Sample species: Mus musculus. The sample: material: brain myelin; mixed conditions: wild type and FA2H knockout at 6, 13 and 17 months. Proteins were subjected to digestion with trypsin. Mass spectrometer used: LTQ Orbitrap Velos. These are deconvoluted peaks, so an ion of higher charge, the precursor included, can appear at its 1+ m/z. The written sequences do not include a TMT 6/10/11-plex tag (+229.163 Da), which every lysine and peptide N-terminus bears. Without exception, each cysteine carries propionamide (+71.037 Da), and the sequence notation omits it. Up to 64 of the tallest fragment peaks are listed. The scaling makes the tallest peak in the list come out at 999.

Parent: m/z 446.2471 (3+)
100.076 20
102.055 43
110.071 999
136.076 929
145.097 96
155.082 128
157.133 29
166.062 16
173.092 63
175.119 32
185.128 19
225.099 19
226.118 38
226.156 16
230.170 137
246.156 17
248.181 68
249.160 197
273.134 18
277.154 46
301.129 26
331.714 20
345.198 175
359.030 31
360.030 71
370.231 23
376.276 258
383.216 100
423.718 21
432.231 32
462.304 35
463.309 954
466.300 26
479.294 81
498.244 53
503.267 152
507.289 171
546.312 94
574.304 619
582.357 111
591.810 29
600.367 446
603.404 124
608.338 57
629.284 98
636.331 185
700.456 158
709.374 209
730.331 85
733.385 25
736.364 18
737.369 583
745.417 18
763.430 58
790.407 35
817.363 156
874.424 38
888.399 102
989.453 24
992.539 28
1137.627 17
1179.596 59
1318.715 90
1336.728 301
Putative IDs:
1. N[+0.9840]SAAYHSK (prob. 99%)
Molecular formula: C53[13C]8H95N13[15N]2O18; Theoretical neutral mass: 1335.7189 Da; Error: +0.5 ppm; Bond coverage: 7 of 7; Source protein: BAR/IMD domain-containing adapter protein 2 (Baiap2, Q8BKX1); Residues: 207-214; Taxon: Mus musculus; Neutral mass: 1335.719 Da; Order taken from the database: none
Peaks accounted for:
376.28	y1+
463.31	y2+
600.37	y3+
763.43	y4+
992.54	y7+
345.20	b1+
432.23	b2+
503.27	b3+
574.30	b4+
737.37	b5+
874.42	b6+
582.36	y3-H2O+
745.42	y4-H2O+
546.31	a4+
709.37	a5+
1336.73	parent+
225.10	int(HS)
273.13	int(YH-CO)
301.13	int(YH)
110.07	immonium H
136.08	immonium Y
230.17	tag ion